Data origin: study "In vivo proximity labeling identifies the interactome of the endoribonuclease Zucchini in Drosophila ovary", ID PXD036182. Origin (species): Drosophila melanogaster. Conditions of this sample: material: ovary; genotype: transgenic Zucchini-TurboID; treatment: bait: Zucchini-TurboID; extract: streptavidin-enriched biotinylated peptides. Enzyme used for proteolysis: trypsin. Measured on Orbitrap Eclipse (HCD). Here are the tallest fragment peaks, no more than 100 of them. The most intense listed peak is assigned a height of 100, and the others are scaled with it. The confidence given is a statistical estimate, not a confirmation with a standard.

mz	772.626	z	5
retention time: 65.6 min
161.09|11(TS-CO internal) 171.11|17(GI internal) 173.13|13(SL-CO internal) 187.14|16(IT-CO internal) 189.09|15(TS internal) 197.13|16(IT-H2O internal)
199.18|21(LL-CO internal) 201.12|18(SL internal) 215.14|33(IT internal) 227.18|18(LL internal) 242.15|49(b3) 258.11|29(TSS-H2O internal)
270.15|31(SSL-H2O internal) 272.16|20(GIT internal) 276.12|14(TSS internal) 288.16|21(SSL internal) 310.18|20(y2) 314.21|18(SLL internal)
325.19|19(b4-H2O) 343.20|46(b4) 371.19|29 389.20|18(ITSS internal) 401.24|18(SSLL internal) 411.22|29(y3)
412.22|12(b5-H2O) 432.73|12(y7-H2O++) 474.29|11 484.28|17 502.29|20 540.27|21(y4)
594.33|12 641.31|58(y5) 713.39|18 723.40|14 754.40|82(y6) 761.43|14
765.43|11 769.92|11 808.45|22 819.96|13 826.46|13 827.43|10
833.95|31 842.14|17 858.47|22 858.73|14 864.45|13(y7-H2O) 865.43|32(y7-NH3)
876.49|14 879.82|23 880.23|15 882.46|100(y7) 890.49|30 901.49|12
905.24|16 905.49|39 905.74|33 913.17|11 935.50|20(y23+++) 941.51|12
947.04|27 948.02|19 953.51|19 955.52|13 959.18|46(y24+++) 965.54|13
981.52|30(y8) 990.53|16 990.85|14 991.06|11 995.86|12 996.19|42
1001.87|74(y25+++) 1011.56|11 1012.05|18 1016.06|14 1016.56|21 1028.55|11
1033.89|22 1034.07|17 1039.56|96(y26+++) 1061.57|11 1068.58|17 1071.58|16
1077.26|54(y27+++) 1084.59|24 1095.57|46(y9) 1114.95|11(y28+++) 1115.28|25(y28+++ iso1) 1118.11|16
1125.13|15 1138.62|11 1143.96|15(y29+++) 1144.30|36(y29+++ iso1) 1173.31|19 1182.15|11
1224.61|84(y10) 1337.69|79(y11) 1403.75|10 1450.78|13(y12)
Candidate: AGITSSLLLQANYIKESRIVNHLIENVQLTETYK
Assignment confidence: secure, 99%
Chemical formula: C172H284N46O54
Monoisotopic mass: 3858.0891 Da
Share of listed intensity explained: 61%
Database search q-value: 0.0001
Precursor neutral mass: 3858.094 Da
Residues whose order the peaks leave open: A1-I3, N12-H22, Y33-K34